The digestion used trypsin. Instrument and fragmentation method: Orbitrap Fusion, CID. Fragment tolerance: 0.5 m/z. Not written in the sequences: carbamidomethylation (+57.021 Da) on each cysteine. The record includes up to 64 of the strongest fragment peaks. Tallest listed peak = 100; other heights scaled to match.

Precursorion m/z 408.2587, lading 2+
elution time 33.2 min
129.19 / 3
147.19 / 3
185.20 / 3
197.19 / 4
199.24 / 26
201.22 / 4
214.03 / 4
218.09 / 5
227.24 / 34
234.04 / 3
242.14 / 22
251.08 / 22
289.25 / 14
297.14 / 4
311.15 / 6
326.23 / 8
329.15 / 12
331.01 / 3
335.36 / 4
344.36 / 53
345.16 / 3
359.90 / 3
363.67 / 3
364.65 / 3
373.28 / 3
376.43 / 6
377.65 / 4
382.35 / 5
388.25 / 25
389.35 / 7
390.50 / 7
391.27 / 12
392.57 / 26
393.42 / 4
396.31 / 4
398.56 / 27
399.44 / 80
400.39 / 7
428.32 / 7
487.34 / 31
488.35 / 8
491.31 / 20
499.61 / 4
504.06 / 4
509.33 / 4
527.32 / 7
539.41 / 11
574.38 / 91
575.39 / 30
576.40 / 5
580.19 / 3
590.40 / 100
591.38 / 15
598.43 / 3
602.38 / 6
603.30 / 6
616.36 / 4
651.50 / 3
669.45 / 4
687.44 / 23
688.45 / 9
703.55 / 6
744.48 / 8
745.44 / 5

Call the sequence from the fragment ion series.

The 2+ precursor ion, m/z 408.2587, has neutral mass 814.503 Da.

y ions, from the C-terminus, starting at water plus a proton (19.018):
y1 147.19: +128.17 = K/Q
y2 218.09: +70.90 = A
y3 289.25: +71.16 = A
y4 388.25: +99.00 = V
y5 487.34: +99.09 = V
y6 574.38: +87.04 = S
y7 687.44: +113.06 = L/I
y8 744.48: +57.04 = G
Remaining mass between the last y ion and MH+: 71.03 = A

b ladder, read from the N-terminal end, beginning with a proton (1.007):
b(n) 242.14: +241.13 = maybe K/Q + L/I; order not shown
b(n) 329.15: +87.01 = S
b(n) 428.32: +99.17 = V
b(n) 527.32: +99.00 = V
b(n) 598.43: +71.11 = A
The last b ion falls 199.07 short of MH+ minus water, which corresponds to maybe A + K/Q; order not shown

Spectrum assigned to AGLSVVAAK (calc. 814.491 Da). The mass differences alone cannot distinguish L from I or K from Q.

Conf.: 99%
Fragment annotation: 147.19 is y1, 201.22 is y2-NH3, 218.09 is y2, 242.14 is b3, 289.25 is y3, 311.15 is b4-H2O, 329.15 is b4, 344.36 is y7^2, 388.25 is y4, 389.35 is y4 iso1, 399.44 is prec-H2O^2, 428.32 is b5, 487.34 is y5, 488.35 is y5 iso1, 509.33 is b6-H2O, 527.32 is b6, 574.38 is y6, 575.39 is y6 iso1, 598.43 is b7, 687.44 is y7, 688.45 is y7 iso1, 744.48 is y8, 745.44 is y8 iso1